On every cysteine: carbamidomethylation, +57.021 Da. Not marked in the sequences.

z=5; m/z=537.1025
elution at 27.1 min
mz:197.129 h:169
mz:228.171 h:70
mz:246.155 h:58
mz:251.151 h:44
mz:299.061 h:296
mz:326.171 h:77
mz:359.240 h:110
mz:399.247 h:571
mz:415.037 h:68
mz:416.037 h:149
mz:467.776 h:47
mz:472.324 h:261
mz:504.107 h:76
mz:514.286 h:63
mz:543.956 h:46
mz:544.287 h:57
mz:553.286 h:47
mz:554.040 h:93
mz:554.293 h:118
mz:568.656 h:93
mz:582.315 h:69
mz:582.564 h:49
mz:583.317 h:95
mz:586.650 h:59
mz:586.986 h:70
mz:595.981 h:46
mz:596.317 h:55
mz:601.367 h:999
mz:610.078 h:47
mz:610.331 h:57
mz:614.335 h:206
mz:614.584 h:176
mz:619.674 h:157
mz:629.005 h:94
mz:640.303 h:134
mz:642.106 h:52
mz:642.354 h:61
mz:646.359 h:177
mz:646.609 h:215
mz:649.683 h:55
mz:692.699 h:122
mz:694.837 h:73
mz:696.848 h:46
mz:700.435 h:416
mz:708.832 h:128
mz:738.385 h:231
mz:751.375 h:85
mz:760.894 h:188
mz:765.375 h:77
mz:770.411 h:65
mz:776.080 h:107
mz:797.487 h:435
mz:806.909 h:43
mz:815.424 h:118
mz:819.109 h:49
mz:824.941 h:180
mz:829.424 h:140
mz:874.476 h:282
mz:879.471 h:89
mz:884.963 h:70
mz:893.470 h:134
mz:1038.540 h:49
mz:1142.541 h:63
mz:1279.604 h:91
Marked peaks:
601.367: y5
399.247: y7++
797.487: y7
700.435: y6
874.476: b15++
472.324: y4
738.385: y19+++
197.129: internal PV
692.699: y18+++
359.240: y3
776.080: y20+++
583.317: b15+++
629.005: b16+++
568.656: y15+++
326.171: internal PVE
228.171: b2
246.155: y2
649.683: y17+++
1038.540: y18++
467.776: y8++
251.151: internal IH
Top hit: VKKIHENEKRLEAGDHPVELLAR (secure, 99%)
Precursor error: -0.4 ppm
Intensity explained: 51%
Bond coverage: 13 of 22
Taxon: Homo sapiens
Residues the ladder does not order: V1-K2, N7-E8, K9-D15, A22-R23

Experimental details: The sample was taken from Homo sapiens. Sample details: strain: primary adipose-derived stem cells; medium: StemPro E8 serum- and albumin-free medium; time: 24 h preconditioning; method: nanoUPLC C18 reversed phase, Q Exactive Plus, positive mode, label-free. Peptides were generated by digestion with trypsin. Fragmented using HCD.